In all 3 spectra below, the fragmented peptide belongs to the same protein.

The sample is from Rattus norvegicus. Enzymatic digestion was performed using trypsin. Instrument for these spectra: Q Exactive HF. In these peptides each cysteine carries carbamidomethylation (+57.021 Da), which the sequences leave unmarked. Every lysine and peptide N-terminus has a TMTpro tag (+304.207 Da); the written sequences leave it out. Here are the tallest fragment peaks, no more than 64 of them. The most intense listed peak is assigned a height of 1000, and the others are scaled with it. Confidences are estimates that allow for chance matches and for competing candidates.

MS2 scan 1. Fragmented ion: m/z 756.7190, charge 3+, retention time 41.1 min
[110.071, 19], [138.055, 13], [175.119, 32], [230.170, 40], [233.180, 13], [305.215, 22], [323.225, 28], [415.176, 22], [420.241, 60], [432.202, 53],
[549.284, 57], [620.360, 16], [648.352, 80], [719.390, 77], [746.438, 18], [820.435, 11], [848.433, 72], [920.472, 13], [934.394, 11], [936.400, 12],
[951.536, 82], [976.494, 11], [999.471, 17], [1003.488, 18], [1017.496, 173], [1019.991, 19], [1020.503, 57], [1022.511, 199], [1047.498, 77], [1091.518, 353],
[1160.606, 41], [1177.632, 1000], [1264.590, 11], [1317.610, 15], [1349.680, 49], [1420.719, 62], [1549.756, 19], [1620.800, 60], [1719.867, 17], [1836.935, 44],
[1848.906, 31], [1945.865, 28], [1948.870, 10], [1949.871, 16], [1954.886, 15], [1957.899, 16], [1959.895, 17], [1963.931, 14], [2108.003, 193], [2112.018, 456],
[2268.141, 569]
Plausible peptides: {"DEVAEAGDPESKPCR": 0.99}
Assigned peaks:
[110.071, 19] [n/a], [138.055, 13] [n/a], [175.119, 32] [y1], [230.170, 40] [n/a], [233.180, 13] [n/a], [305.215, 22] [intact tag], [323.225, 28] [n/a], [415.176, 22] [y3-NH3], [420.241, 60] [b1], [432.202, 53] [y3],
[549.284, 57] [b2], [620.360, 16] [a3], [648.352, 80] [b3], [719.390, 77] [b4], [746.438, 18] [int(PESK)], [820.435, 11] [a5], [848.433, 72] [b5], [920.472, 13] [n/a], [934.394, 11] [n/a], [936.400, 12] [n/a],
[951.536, 82] [y5], [976.494, 11] [b7], [999.471, 17] [n/a], [1003.488, 18] [n/a], [1017.496, 173] [n/a], [1019.991, 19] [n/a], [1020.503, 57] [n/a], [1022.511, 199] [n/a], [1047.498, 77] [n/a], [1091.518, 353] [b8],
[1160.606, 41] [y7-NH3], [1177.632, 1000] [y7], [1264.590, 11] [n/a], [1317.610, 15] [b10], [1349.680, 49] [y9], [1420.719, 62] [y10], [1549.756, 19] [y11], [1620.800, 60] [y12], [1719.867, 17] [y13], [1836.935, 44] [b12],
[1848.906, 31] [y14], [1945.865, 28] [n/a], [1948.870, 10] [n/a], [1949.871, 16] [n/a], [1954.886, 15] [n/a], [1957.899, 16] [n/a], [1959.895, 17] [n/a], [1963.931, 14] [n/a], [2108.003, 193] [n/a], [2112.018, 456] [n/a],
[2268.141, 569] [precursor]

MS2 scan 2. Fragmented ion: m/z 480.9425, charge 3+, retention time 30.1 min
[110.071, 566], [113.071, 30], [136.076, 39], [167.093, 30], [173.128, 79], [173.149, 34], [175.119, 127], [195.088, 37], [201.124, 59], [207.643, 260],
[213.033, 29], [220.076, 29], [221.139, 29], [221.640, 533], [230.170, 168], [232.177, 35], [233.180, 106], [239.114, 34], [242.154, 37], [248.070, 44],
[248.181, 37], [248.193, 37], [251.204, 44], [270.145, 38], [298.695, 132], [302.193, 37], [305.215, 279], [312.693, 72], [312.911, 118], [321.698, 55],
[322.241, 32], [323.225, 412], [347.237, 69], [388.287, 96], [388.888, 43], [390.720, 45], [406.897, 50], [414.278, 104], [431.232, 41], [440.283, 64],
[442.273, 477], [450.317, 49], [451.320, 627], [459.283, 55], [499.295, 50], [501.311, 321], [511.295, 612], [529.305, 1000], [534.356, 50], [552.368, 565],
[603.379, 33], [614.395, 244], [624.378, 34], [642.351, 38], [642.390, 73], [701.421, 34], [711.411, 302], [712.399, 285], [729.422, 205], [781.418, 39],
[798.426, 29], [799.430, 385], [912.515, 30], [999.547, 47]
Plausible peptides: {"HSLSCTK": 0.99}
Assigned peaks:
[110.071, 566] [immonium H], [113.071, 30] [n/a], [136.076, 39] [n/a], [167.093, 30] [n/a], [173.128, 79] [int(SL-CO)], [173.149, 34] [n/a], [175.119, 127] [n/a], [195.088, 37] [n/a], [201.124, 59] [int(SL)], [207.643, 260] [n/a],
[213.033, 29] [n/a], [220.076, 29] [int(SC-CO)], [221.139, 29] [n/a], [221.640, 533] [b1^2], [230.170, 168] [n/a], [232.177, 35] [n/a], [233.180, 106] [n/a], [239.114, 34] [n/a], [242.154, 37] [n/a], [248.070, 44] [int(SC)],
[248.181, 37] [n/a], [248.193, 37] [n/a], [251.204, 44] [n/a], [270.145, 38] [n/a], [298.695, 132] [n/a], [302.193, 37] [n/a], [305.215, 279] [intact tag], [312.693, 72] [b3-H2O^2], [312.911, 118] [n/a], [321.698, 55] [b3^2],
[322.241, 32] [n/a], [323.225, 412] [n/a], [347.237, 69] [n/a], [388.287, 96] [n/a], [388.888, 43] [n/a], [390.720, 45] [n/a], [406.897, 50] [n/a], [414.278, 104] [a1], [431.232, 41] [n/a], [440.283, 64] [n/a],
[442.273, 477] [b1], [450.317, 49] [n/a], [451.320, 627] [y1], [459.283, 55] [n/a], [499.295, 50] [n/a], [501.311, 321] [a2], [511.295, 612] [b2-H2O], [529.305, 1000] [b2], [534.356, 50] [y2-H2O], [552.368, 565] [y2],
[603.379, 33] [n/a], [614.395, 244] [a3], [624.378, 34] [b3-H2O], [642.351, 38] [n/a], [642.390, 73] [b3], [701.421, 34] [n/a], [711.411, 302] [b4-H2O], [712.399, 285] [y3], [729.422, 205] [b4], [781.418, 39] [y4-H2O],
[798.426, 29] [n/a], [799.430, 385] [y4], [912.515, 30] [y5], [999.547, 47] [y6]

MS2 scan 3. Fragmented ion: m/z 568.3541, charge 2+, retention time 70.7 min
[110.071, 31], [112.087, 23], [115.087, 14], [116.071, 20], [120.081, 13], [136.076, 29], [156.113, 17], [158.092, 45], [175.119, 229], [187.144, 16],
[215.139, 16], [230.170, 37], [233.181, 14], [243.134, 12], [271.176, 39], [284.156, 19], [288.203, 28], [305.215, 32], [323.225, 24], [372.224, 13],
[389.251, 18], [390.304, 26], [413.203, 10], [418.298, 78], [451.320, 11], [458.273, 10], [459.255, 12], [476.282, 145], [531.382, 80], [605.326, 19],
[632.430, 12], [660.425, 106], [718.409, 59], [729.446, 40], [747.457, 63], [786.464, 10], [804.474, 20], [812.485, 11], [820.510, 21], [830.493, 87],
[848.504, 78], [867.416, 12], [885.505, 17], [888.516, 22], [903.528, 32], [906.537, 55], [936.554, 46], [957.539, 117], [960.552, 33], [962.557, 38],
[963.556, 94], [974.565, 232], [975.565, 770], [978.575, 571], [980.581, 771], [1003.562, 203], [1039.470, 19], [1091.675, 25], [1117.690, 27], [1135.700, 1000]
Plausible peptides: {"LLESTLR": 0.99}
Assigned peaks:
[110.071, 31] [n/a], [112.087, 23] [immonium R-NH3], [115.087, 14] [n/a], [116.071, 20] [n/a], [120.081, 13] [n/a], [136.076, 29] [n/a], [156.113, 17] [n/a], [158.092, 45] [y1-NH3], [175.119, 229] [y1], [187.144, 16] [n/a],
[215.139, 16] [n/a], [230.170, 37] [n/a], [233.181, 14] [n/a], [243.134, 12] [n/a], [271.176, 39] [y2-NH3], [284.156, 19] [n/a], [288.203, 28] [y2], [305.215, 32] [intact tag], [323.225, 24] [n/a], [372.224, 13] [y3-NH3],
[389.251, 18] [y3], [390.304, 26] [a1], [413.203, 10] [n/a], [418.298, 78] [b1], [451.320, 11] [n/a], [458.273, 10] [y4-H2O], [459.255, 12] [y4-NH3], [476.282, 145] [y4], [531.382, 80] [b2], [605.326, 19] [y5],
[632.430, 12] [a3], [660.425, 106] [b3], [718.409, 59] [y6], [729.446, 40] [b4-H2O], [747.457, 63] [b4], [786.464, 10] [n/a], [804.474, 20] [n/a], [812.485, 11] [n/a], [820.510, 21] [a5], [830.493, 87] [b5-H2O],
[848.504, 78] [b5], [867.416, 12] [n/a], [885.505, 17] [n/a], [888.516, 22] [n/a], [903.528, 32] [n/a], [906.537, 55] [n/a], [936.554, 46] [n/a], [957.539, 117] [n/a], [960.552, 33] [n/a], [962.557, 38] [n/a],
[963.556, 94] [n/a], [974.565, 232] [n/a], [975.565, 770] [n/a], [978.575, 571] [n/a], [980.581, 771] [n/a], [1003.562, 203] [n/a], [1039.470, 19] [n/a], [1091.675, 25] [n/a], [1117.690, 27] [n/a], [1135.700, 1000] [precursor]

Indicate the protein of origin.
Huntingtin (Htt, P51111).